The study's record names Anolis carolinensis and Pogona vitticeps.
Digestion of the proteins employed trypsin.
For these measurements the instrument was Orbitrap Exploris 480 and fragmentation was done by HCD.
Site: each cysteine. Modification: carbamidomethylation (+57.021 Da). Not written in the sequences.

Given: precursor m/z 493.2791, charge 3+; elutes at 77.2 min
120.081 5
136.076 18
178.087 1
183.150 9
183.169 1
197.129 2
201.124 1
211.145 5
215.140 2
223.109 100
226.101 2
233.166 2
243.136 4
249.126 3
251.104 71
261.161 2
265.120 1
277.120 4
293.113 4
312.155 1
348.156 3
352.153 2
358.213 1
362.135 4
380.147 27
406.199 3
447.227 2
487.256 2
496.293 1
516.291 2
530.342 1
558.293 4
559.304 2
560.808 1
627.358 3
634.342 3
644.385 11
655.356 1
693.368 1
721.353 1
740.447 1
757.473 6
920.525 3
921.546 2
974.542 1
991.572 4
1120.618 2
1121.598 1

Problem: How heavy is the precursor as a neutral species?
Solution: Evaluating 3 × (m/z − 1.00728) gives 1476.815 Da.

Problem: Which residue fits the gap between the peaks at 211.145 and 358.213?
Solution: Gap 147.068: phenylalanine (F), residue mass 147.068.

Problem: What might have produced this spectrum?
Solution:
- PLFEAYINNLRK, 99%

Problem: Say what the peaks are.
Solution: 530.342 = y4, 644.385 = y5, 757.473 = y6, 920.525 = y7, 991.572 = y8, 496.293 = y8(2+), 1120.618 = y9, 560.808 = y9(2+), 634.342 = y10(2+), 211.145 = b2, 358.213 = b3, 487.256 = b4, 558.293 = b5, 721.353 = b6, 627.358 = y5-NH3, 740.447 = y6-NH3, 974.542 = y8-NH3, 183.150 = a2, 348.156 = int. FEA, 120.081 = immonium F, 136.076 = immonium Y

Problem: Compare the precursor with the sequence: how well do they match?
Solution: theoretical_mz=493.2769; error=+4.4 ppm.